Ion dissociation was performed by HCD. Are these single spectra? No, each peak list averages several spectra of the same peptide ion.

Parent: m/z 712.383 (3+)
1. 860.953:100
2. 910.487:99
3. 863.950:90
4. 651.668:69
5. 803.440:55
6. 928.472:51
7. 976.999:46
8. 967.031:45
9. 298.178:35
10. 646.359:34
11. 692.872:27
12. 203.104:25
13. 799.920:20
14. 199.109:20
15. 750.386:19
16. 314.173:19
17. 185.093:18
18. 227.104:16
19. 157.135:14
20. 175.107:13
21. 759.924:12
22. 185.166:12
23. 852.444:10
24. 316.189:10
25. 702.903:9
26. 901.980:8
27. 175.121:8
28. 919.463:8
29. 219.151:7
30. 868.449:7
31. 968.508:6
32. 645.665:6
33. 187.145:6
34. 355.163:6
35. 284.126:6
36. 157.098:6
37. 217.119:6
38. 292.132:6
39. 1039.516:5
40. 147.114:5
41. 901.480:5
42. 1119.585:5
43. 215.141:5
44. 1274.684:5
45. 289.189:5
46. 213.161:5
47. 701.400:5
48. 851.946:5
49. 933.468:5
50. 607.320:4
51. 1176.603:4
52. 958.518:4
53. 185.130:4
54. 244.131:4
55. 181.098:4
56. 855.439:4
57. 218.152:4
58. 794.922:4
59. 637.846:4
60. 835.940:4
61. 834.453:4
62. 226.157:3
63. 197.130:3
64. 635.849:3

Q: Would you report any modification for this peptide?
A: Modifications to report: none.

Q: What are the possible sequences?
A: TTIVDSNLPVARPSWVHSR
Probability: 0.99

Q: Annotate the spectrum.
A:
y15^2+ 860.953
y16^2+ 910.487
y14^2+ 803.440
y17^2+ 967.031
b3-H2O 298.178
y11^2+ 646.359
b2 203.104
b2-H2O 185.093
a2 175.107
y13^2+ 759.924
int IV-CO 185.166
y15-NH3^2+ 852.444
b3 316.189
y12^2+ 702.903
y16-NH3^2+ 901.980
y1 175.121
y7 868.449
int TI-CO 187.145
y16-H2O^2+ 901.480
int TI 215.141
y11-NH3 1274.684
int IV 213.161
y15-H2O^2+ 851.946
y16^3+ 607.320
y17-NH3^2+ 958.518
y14-NH3^2+ 794.922
y11-NH3^2+ 637.846
int PV 197.130